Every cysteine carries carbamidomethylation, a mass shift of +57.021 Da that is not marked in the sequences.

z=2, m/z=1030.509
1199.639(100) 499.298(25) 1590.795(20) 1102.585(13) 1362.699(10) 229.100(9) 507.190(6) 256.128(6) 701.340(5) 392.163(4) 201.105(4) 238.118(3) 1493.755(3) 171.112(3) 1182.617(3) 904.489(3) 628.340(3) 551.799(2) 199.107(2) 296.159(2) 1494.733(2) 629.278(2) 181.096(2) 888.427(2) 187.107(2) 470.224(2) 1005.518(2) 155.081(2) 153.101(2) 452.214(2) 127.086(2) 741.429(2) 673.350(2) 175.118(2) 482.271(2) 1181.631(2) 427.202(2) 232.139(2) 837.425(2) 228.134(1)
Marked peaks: y1+ +R (175.118), y2+ +G (232.139), y5+ +PGI (499.298), y6+ +E (628.340), y7+ +L (741.429), y8+ +Y (904.489), y10+ +PT (1102.585), y10++ (551.799), y11+ +P (1199.639), y12+ +Y (1362.699), y13+ +M (1493.755), y14+ +P (1590.795), b5+ (470.224), y5-NH3+ (482.271), y11-H2O+ (1181.631), y11-NH3+ (1182.617), y12-NH3++ (673.350), y15-H2O++ (837.425), b5-H2O+ (452.214), a2+ (187.107), GP-CO internal (127.086), GP internal (155.081), GI internal (171.112), PT-H2O internal (181.096), PT internal (199.107), PM-CO internal (201.105), GIG internal (228.134), PM internal (229.100), GPT-H2O internal (238.118), GPT internal (256.128), PTP internal (296.159), PMY internal (392.163), PTPM internal (427.202)
Suggested sequence: DVGPTPMYPPTYLEPGIGR, 99%
Mods: none; Calculated mass: 2059.0085 Da; Explained intensity: 92%; Bonds covered: 11 of 18; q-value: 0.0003; Precursor neutral mass: 2059.003 Da; Stretches of unproven order: D1-T5, P10-T11, P15-I17

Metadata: Conditions of this sample: material: cells. Proteolysis was carried out with trypsin. Spectra from Orbitrap Fusion Lumos.